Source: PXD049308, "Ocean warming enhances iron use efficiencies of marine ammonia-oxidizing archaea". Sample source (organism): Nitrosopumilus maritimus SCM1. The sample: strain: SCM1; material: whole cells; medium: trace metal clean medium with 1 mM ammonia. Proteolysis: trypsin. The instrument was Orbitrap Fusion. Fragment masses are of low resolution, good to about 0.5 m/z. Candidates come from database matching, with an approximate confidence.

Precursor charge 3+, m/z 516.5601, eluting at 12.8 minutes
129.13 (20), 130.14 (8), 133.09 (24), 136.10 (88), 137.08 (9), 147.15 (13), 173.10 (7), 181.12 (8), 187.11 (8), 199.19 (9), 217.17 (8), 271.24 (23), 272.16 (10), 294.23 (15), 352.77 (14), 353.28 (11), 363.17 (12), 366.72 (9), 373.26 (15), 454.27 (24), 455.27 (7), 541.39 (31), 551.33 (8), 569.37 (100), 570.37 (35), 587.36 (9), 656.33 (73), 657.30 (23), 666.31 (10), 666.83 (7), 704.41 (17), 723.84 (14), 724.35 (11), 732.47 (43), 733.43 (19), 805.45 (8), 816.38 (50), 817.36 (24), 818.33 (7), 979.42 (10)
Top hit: TDRPVYC(+57.02)SDC(+57.02)FK
P(correct): 95%
Runners-up: none
Molecular formula: C65H98N18O22S2
Calculated monoisotopic mass: 1546.6544 Da
Matched intensity: 74%
Cleavages seen: 8 of 11
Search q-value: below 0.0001
Protein: CxxC-x17-CxxC domain-containing protein (Nmar_1492, A9A4T4)
Protein positions: 141-152
Observed mass: 1546.658 Da
Interpreted peaks: [(129.13, "y1-H2O"), (136.10, "imm(Y)"), (147.15, "y1"), (187.11, "b3²⁺"), (199.19, "b2-H2O"), (217.17, "b2"), (294.23, "y2"), (366.72, "b6²⁺"), (373.26, "b3"), (454.27, "y3"), (455.27, "y3 iso1"), (541.39, "a5"), (551.33, "b5-H2O or y4-H2O"), (569.37, "b5 or y4"), (656.33, "y5"), (657.30, "y5 iso1"), (666.31, "y10²⁺"), (723.84, "y11²⁺"), (732.47, "b6"), (733.43, "b6 iso1"), (816.38, "y6"), (817.36, "y6 iso1"), (979.42, "y7 or b8")]